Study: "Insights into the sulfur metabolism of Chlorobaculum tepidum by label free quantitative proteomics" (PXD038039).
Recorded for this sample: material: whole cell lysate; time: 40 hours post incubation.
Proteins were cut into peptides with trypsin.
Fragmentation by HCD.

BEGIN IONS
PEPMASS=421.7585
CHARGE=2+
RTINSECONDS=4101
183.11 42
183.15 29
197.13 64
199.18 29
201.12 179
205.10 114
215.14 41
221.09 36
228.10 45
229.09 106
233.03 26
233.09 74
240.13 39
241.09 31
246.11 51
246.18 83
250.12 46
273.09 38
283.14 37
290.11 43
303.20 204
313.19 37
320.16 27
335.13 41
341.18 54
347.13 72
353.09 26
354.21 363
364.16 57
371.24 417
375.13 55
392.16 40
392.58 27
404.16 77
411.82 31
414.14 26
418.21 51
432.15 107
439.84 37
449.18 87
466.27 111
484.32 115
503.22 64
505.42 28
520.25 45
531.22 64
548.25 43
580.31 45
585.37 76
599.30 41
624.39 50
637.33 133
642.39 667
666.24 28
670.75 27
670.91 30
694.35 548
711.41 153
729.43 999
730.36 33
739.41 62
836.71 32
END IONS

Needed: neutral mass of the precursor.
841.502 Da, i.e. (m/z − 1.00728) × 2.

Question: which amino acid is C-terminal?
Arginine, i.e. R.

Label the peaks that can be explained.
- 371.24: y3 +PVR
- 484.32: y4 +I
- 585.37: y5 +T
- 642.39: y6 +G
- 729.43: y7 +S
- 201.12: b2 +LS
- 354.21: y3-17
- 624.39: y6-18
- 313.19: y6-17^2
- 711.41: y7-18
- 183.11: b2-18
- 240.13: b3-18
- 341.18: b4-18
- 197.13: int(PV)
- 215.14: int(TI)
- 228.10: int(SGT-18)
- 246.11: int(SGT)

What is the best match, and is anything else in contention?
LSGTIPVR [high, 99%]